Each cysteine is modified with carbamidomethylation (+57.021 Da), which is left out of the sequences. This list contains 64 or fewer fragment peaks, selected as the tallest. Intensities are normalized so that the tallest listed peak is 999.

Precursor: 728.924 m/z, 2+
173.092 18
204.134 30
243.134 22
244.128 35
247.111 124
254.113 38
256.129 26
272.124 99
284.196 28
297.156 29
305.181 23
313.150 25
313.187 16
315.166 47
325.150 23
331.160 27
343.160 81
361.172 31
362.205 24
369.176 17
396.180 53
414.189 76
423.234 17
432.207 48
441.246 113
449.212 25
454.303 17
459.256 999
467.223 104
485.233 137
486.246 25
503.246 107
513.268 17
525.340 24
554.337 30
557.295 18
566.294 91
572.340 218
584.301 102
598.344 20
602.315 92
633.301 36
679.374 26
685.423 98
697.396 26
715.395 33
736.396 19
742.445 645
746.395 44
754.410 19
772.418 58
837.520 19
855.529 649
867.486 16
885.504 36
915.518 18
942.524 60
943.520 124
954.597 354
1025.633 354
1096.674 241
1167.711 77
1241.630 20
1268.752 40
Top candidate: STTAAAVIGLLPGTGK (0.99)
PTMs: none | Formula: C64H113N17O21 | Bonds covered: 13 of 15
Peak annotations:
m/z 204.134: y2
m/z 305.181: y3
m/z 362.205: y4
m/z 459.256: y5
m/z 572.340: y6
m/z 685.423: y7
m/z 742.445: y8
m/z 855.529: y9
m/z 954.597: y10
m/z 1025.633: y11
m/z 1096.674: y12
m/z 1167.711: y13
m/z 1268.752: y14
m/z 361.172: b4
m/z 432.207: b5
m/z 503.246: b6
m/z 602.315: b7
m/z 715.395: b8
m/z 772.418: b9
m/z 885.504: b10
m/z 441.246: y5-H2O
m/z 837.520: y9-H2O
m/z 272.124: b3-H2O
m/z 343.160: b4-H2O
m/z 485.233: b6-H2O
m/z 584.301: b7-H2O
m/z 754.410: b9-H2O
m/z 867.486: b10-H2O
m/z 173.092: internal TA
m/z 244.128: internal TAA
m/z 256.129: internal PGT
m/z 284.196: internal AVI
m/z 313.150: internal PGTG
m/z 313.187: internal AAAV
m/z 315.166: internal TAAA

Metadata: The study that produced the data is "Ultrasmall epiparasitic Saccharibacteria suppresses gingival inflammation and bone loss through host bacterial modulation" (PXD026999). In terms of species, the sample is from Schaalia odontolytica. The sample: material: cell wall; medium: brain heart infusion (BHI) broth; time: 24 h growth; extract: mutanolysin-released cell wall proteins. The proteins were cleaved with trypsin. MS instrument: Orbitrap Fusion.